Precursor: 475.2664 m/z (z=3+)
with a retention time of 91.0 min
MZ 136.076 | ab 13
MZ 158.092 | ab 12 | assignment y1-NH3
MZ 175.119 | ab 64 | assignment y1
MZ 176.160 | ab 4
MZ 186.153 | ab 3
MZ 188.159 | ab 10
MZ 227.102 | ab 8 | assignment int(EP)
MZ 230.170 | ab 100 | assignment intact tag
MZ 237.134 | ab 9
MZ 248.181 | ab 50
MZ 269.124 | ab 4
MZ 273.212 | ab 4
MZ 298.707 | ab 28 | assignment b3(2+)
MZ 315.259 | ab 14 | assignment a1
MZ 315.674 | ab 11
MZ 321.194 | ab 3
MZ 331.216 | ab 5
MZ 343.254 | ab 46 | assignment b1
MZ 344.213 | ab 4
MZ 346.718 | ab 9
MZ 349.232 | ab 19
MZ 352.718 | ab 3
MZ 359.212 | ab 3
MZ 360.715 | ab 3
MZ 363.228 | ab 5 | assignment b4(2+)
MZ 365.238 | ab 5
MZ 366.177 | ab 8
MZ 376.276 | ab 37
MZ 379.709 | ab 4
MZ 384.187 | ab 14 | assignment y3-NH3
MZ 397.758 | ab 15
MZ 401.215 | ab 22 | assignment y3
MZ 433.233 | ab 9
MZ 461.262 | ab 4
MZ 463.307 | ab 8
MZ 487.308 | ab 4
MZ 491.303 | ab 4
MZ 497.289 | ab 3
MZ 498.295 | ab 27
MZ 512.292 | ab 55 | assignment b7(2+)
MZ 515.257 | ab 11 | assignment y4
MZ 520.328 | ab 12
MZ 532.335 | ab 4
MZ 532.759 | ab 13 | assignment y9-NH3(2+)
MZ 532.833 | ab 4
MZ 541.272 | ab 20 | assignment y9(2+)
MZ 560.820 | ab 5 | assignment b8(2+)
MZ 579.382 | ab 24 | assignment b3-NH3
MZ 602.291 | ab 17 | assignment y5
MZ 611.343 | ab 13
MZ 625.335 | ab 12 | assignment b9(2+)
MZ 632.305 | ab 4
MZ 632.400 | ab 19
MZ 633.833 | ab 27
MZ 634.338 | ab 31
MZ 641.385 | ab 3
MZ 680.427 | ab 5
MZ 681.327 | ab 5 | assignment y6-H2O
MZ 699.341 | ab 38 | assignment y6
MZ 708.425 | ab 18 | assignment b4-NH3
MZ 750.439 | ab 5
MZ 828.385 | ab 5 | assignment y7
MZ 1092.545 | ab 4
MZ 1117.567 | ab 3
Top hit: [TMT6plex]-LPREPSNPER
Match confidence: very high
PTMs: a TMT 6/10/11-plex tag on the N-terminus | Monoisotopic mass: 1422.7782 Da | Precursor mass error: -0.6 ppm | Intensity explained: 56% | Bonds covered: 8 of 9 | Protein: Eukaryotic translation initiation factor 4B (EIF4B, P23588) | Protein positions: 126-135 | Stretches of unproven order: P2-R3

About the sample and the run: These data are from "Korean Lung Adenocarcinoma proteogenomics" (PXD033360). Origin (species): Homo sapiens. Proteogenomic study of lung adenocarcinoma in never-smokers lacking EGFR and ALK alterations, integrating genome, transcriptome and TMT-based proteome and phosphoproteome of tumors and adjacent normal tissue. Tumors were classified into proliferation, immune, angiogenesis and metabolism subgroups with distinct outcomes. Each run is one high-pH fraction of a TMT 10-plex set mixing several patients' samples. Recorded for this sample: material: lung tissue; clinical group: never-smoker lung adenocarcinoma without EGFR or ALK alteration; extract: tryptic peptides, high-pH reversed-phase fraction, global proteome; fraction: 10. Digest: trypsin. The fragmentation method was HCD, and the measurements were made on Q Exactive.